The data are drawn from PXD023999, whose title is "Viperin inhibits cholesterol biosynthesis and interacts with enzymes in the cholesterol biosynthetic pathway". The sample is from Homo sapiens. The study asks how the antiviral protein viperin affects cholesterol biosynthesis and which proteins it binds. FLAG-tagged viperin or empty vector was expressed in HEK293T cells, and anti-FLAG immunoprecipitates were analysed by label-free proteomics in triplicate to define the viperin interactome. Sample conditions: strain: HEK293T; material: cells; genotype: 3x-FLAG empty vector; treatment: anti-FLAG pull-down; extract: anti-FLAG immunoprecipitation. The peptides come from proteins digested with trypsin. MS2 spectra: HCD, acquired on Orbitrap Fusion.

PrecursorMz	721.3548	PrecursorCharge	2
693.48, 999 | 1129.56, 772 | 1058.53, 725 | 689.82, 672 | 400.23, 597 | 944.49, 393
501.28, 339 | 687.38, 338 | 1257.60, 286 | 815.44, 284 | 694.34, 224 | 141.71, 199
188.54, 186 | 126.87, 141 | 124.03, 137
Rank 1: SPQANEQSVTPQR
P(correct): 99%
Molecular formula: C58H96N20O23; Calculated monoisotopic mass: 1440.6957 Da; Precursor mass error: -0.5 ppm; Matched intensity: 55%; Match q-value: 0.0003; Protein: Serine/arginine repetitive matrix protein 2 (SRRM2, Q9UQ35); Species: Homo sapiens; Neutral mass: 1440.695 Da
Identified fragments: 400.23 is y3 | 501.28 is y4 | 687.38 is y6 | 815.44 is y7 | 944.49 is y8 | 1058.53 is y9 | 1129.56 is y10